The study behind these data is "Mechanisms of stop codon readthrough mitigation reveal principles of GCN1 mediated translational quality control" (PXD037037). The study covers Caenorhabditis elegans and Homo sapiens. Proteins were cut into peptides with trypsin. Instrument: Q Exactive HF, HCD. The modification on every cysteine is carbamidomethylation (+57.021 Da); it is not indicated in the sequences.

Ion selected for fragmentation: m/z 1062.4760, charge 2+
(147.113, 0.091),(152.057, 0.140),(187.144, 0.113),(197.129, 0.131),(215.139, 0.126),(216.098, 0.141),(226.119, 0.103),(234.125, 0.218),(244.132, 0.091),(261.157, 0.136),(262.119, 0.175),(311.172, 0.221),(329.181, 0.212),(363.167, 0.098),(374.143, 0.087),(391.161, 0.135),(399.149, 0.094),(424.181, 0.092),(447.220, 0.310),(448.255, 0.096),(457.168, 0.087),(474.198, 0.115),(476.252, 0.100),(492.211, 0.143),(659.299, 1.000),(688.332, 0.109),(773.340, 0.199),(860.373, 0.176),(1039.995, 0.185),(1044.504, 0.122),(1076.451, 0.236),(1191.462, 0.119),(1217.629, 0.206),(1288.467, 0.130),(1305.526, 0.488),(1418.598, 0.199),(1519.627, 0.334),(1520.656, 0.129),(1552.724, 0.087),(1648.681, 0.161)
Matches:
  LTNFETINDSESNPDGENK (confidence 0.99)
Chemical formula: C87H134N24O38; Error: +3.9 ppm; Matched intensity: 79%; Taxon: Caenorhabditis elegans; Residues whose order the peaks leave open: L1-T2, S10-E11, P14-D15, G16-E17
What each peak is: y1 = 147.113 | a2 = 187.144 | b2-H2O = 197.129 | b2 = 215.139 | internal TN = 216.098 | internal NF-CO = 234.125 | y2-NH3 = 244.132 | y2 = 261.157 | internal NF = 262.119 | b3-H2O = 311.172 | b3 = 329.181 | internal TNF = 363.167 | internal NFE = 391.161 | internal PDGE = 399.149 | y4 = 447.220 | a4 = 448.255 | b4 = 476.252 | internal TNFE = 492.211 | y6 = 659.299 | b6-H2O = 688.332 | y7 = 773.340 | y8 = 860.373 | y10 = 1076.451 | y11 = 1191.462 | y12 = 1305.526 | y13 = 1418.598 | y14 = 1519.627 | y15 = 1648.681